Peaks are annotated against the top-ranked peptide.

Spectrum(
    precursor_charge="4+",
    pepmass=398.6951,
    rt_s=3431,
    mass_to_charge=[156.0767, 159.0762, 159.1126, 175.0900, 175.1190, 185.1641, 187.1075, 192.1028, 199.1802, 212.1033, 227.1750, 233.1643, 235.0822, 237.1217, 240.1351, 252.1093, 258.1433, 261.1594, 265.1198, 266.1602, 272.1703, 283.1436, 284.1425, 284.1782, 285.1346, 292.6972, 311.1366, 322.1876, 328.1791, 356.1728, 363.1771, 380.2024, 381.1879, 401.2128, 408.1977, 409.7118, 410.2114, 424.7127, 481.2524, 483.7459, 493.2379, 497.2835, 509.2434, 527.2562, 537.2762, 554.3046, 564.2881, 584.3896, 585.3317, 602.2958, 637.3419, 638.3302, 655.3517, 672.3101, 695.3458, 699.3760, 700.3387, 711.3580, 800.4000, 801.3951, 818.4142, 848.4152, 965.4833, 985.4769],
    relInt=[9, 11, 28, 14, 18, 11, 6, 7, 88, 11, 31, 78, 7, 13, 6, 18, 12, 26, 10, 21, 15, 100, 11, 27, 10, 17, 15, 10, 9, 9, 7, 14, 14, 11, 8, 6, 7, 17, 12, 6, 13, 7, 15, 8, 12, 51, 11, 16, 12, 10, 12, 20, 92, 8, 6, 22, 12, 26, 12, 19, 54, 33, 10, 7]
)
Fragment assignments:
| m/z | ion |
|---|---|
| 175.0900 | a(2) |
| 175.1190 | y(1) |
| 322.1876 | y(2) |
| 424.7127 | y(6)^2+ |
| 493.2379 | y(7)^2+ |
| 564.2881 | y(4) |
| 602.2958 | y(9)^2+ |
| 695.3458 | y(11)^2+ |
| 711.3580 | y(5) |
| 848.4152 | y(6) |
| 985.4769 | y(7) |
Likeliest peptide: MASVAFHHFNQFR [0.90]
Theoretical neutral mass: 1590.7514 Da | Matched intensity: 13% | Source protein: ADP-L-glycero-D-manno-heptose-6-epimerase (hldD, Q1LQG2) | Residues: 180-192 | Observed mass: 1590.751 Da | Order taken from the database: M1-A2, S3-V4, A5-F6, N10-Q11
Likely co-fragmented peptide: ILFYTGVNHK (3+, m/z 397.89): b(2) 227.1750, y(4) 497.2835, y(5) 554.3046, y(6) 655.3517, y(7) 818.4142, y(8) 965.4833

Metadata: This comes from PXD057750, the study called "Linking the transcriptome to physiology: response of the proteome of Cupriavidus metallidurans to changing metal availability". organism=Cupriavidus metallidurans CH34. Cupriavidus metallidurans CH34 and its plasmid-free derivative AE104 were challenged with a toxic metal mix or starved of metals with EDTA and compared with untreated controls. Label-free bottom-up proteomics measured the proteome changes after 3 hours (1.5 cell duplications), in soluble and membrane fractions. Conditions of this sample: medium: Tris-buffered mineral salt medium with sodium gluconate. Proteins were cut into peptides with trypsin. Instrument used: Orbitrap Exploris 480. Fragmentation used: HCD.